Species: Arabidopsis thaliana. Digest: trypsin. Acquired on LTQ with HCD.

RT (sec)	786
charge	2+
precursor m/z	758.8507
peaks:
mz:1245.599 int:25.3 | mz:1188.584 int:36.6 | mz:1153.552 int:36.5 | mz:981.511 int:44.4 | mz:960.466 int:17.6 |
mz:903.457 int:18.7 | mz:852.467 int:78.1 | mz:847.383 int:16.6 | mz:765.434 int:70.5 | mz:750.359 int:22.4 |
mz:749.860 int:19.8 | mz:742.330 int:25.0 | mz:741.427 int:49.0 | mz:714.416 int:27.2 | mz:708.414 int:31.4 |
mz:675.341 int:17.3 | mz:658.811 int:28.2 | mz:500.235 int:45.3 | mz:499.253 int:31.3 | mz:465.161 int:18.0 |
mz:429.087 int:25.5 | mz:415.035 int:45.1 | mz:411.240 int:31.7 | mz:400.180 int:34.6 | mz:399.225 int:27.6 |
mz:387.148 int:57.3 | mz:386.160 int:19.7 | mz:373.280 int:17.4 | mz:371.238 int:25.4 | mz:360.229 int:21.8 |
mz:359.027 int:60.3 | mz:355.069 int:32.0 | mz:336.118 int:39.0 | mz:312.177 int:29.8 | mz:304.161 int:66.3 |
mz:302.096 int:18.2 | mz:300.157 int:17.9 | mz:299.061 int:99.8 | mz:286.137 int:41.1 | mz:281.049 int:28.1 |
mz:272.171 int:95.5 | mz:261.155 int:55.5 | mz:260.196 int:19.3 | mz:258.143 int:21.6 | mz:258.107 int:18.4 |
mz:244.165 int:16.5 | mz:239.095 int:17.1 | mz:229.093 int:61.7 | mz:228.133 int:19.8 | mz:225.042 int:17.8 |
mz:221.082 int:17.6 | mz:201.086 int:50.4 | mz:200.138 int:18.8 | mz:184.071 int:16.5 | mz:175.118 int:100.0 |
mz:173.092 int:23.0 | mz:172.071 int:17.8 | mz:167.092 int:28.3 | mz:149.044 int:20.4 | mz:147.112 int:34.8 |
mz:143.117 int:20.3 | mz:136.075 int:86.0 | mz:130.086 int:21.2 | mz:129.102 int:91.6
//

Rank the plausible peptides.
AEYD(cam)ESGPSIVHR
Confidence: 0.90

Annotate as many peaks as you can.
136.08 → imm(Y)
173.09 → a2
175.12 → y1
201.09 → b2
312.18 → y2
411.24 → y3
465.16 → int(EYD(cam))
658.81 → y11(2+)
708.41 → y6
749.86 → parent-H2O(2+)
750.36 → parent-H2O(2+) isotope
765.43 → y7
852.47 → y8
981.51 → y9
1153.55 → y10

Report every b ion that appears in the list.
b2.

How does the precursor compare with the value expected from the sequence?
The computed m/z is 758.8550; the error is therefore -5.6 ppm.